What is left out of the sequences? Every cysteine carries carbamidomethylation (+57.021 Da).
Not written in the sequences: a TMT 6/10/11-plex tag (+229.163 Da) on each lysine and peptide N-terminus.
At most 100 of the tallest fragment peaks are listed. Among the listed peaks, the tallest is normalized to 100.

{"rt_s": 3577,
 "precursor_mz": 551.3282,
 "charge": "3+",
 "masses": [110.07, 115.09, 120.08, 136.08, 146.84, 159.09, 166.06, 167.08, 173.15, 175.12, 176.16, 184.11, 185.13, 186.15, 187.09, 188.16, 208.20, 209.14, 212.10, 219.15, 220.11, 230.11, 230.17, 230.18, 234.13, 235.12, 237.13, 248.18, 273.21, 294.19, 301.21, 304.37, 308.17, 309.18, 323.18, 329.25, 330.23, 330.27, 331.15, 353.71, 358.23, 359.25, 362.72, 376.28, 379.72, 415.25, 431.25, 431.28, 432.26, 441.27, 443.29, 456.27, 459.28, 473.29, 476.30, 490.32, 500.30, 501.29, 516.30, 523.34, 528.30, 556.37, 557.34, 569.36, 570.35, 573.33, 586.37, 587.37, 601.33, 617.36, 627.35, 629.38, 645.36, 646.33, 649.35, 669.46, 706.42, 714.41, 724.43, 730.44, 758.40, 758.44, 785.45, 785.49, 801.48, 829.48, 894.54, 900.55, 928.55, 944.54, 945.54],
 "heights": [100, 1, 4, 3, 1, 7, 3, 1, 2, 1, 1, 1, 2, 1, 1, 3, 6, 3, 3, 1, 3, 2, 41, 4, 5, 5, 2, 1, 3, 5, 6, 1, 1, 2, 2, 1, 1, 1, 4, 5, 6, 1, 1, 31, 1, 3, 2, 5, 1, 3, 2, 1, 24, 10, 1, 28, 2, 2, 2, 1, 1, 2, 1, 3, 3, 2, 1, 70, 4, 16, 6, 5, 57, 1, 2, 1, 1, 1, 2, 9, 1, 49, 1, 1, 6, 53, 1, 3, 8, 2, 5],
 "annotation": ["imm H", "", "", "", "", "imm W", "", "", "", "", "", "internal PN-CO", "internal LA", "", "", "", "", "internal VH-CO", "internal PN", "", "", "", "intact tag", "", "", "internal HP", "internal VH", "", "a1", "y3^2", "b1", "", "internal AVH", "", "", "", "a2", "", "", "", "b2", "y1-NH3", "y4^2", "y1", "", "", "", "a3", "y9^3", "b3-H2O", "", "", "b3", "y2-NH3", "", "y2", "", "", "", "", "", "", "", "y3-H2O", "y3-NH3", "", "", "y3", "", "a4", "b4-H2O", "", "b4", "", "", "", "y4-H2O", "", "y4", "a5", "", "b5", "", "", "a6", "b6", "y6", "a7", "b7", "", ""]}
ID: AGTWLAVHPNK
Conf.: 0.99
Mods: only the fixed ones; Molecular formula: C71[13C]8H124N18[15N]2O18; Mass error: +1.0 ppm; From protein: Sushi domain-containing protein 2 (SUSD2, Q9UGT4); Species: Homo sapiens; Precursor neutral mass: 1650.963 Da

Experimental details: The sample is from Homo sapiens. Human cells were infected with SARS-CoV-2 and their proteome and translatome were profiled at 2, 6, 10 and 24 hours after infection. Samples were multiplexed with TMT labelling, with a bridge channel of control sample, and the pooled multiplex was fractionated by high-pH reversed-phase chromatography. Sample conditions: run type: fraction series; material: cells; fraction: 7. The protease here was trypsin. Tandem mass spectra were obtained on Q Exactive HF by means of HCD fragmentation.